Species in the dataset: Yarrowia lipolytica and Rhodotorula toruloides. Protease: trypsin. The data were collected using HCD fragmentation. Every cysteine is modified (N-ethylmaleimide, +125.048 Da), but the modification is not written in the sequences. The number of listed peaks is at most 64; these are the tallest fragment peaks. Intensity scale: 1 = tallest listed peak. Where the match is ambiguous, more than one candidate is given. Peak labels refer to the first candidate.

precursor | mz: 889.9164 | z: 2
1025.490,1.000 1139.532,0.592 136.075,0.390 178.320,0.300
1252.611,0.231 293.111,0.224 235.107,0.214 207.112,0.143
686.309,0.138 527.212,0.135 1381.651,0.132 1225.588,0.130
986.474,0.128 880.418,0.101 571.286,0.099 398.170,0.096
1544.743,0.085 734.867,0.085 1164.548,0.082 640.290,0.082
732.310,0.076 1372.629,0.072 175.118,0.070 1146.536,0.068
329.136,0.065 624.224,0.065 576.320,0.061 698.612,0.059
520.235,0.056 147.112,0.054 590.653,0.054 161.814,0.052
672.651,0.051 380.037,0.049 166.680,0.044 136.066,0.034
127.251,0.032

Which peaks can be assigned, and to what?
1025.490	y8
1139.532	y9
136.075	immonium Y
1252.611	y10
293.111	YE internal
235.107	b2
207.112	a2
686.309	y5
527.212	b4
1381.651	y11
571.286	y4
398.170	b3
1544.743	y12
640.290	b5
520.235	YELN internal
147.112	y1

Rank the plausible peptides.
AYYELNPLEDYNFK
Probability: 99%

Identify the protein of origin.
Elongation factor 3 (Rt10032_c08g3424, A0A511KGA9, Rhodotorula toruloides), residues 670 to 683; number of other genes with the same peptide: 2.

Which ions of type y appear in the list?
y1, y4, y5, y8, y9, y10, y11 and y12.

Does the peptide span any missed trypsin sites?
No site was missed.